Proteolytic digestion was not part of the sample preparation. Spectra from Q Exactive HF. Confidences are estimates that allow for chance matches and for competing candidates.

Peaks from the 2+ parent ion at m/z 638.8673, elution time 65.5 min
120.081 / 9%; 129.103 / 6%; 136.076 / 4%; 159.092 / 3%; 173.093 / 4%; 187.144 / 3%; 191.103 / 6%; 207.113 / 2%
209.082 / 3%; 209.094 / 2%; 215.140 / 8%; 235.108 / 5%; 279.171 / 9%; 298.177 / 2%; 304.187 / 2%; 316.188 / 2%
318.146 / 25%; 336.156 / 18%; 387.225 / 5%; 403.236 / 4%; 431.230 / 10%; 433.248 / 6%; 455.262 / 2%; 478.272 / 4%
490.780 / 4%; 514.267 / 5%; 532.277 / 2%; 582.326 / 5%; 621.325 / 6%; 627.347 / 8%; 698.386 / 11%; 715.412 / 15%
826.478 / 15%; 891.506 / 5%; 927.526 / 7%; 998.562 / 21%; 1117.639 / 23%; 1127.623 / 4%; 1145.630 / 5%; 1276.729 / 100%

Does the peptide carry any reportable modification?
No modification to report.

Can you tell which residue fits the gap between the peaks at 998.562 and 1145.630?
It works out to 147.068, which fits phenylalanine (F) (residue mass 147.068).

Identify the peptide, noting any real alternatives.
RVIEEAKTAFL (prob. 99%)

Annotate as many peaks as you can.
120.081 immonium F; 279.171 y2; 433.248 y4-H2O; 455.262 b8-H2O^2+; 490.780 b9-H2O^2+; 627.347 b5; 698.386 b6; 826.478 b7; 927.526 b8; 998.562 b9; 1117.639 a10; 1127.623 b10-H2O; 1145.630 b10; 1276.729 precursor

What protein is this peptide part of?
Heme oxygenase 1 (HMOX1, P09601), residues 198 to 208.